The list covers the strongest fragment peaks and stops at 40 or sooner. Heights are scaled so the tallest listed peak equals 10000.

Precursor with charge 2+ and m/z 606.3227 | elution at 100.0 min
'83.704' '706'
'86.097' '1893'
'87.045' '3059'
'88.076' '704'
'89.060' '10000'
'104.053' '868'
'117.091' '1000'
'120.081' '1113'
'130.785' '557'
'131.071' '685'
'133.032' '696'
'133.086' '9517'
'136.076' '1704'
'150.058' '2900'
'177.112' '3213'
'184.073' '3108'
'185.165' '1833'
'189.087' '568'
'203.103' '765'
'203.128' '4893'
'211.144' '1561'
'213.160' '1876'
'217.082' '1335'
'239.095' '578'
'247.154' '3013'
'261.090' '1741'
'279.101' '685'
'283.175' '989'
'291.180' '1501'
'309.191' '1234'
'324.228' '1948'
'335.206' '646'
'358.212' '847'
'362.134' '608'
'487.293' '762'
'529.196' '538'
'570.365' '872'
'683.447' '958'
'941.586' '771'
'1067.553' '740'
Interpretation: VIFPLIYSEM
Confidence: secure
PTMs: none
Precursor mass error: +0.1 ppm
Explained intensity: 28%
Cleavages seen: 5 of 9
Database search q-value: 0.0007
Species: Homo sapiens
Measured neutral mass: 1210.631 Da
Order not shown by the fragments: V1-I2, F3-L5, Y7-S8
Annotation: immonium L/I 86.097; immonium M 104.053; immonium F 120.081; immonium Y 136.076; y1 150.058; a2 185.165; b2 213.160; y2-18 261.090; y2 279.101; int(PLI) 324.228; int(IFP) 358.212; int(PLIY) 487.293; y4 529.196; b5 570.365; b6 683.447

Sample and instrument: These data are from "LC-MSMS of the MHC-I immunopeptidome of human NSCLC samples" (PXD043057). Sample from Homo sapiens. Conditions of this sample: material: lung tumor tissue; clinical group: non-small cell lung carcinoma; extract: MHC class I immunoprecipitation (W6/32), eluted peptides. No protease step here; the peptides were measured undigested. Acquisition instrument: orbitrap.